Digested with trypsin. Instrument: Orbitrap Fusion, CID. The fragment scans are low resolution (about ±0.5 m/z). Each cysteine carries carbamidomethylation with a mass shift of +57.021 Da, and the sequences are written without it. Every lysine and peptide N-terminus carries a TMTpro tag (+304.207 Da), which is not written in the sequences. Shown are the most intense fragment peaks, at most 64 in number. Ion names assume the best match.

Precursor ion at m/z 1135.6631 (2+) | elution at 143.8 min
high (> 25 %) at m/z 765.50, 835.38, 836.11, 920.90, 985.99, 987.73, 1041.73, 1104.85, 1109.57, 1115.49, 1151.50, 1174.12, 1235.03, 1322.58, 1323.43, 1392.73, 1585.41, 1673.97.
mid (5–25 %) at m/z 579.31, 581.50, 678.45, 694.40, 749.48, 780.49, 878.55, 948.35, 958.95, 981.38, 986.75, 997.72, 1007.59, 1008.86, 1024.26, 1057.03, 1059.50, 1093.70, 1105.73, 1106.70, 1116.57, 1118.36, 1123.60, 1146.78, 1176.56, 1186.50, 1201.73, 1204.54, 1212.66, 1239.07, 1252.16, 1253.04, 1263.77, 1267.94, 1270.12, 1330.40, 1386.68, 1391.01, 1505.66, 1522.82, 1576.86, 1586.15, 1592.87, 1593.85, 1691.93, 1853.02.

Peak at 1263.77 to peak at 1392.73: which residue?
The step is 128.96; glutamate (E) has residue mass 129.04 and matches it.

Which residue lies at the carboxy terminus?
Lysine [K].

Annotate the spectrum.
579.31 -> y2 +QK, 678.45 -> y3 +V, 749.48 -> y4 +A, 1176.56 -> y8, 1263.77 -> y9 +S, 1392.73 -> y10 +E, 1576.86 -> y12 +AI, 1853.02 -> y14 +YL, 694.40 -> b3 +IYL, 765.50 -> b4 +A, 878.55 -> b5 +I, 1007.59 -> b6 +E, 1592.87 -> b12, 1691.93 -> b13 +V, 1673.97 -> b13-H2O

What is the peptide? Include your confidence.
IYLAIESANELAVQK
Confidence in the match: firm, 99%
Other possibilities: none close

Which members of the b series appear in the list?
b3, b4, b5, b6, b12 and b13.

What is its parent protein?
Probable ATP-dependent RNA helicase DDX46 (DDX46, Q7L014), residues 986 to 1000.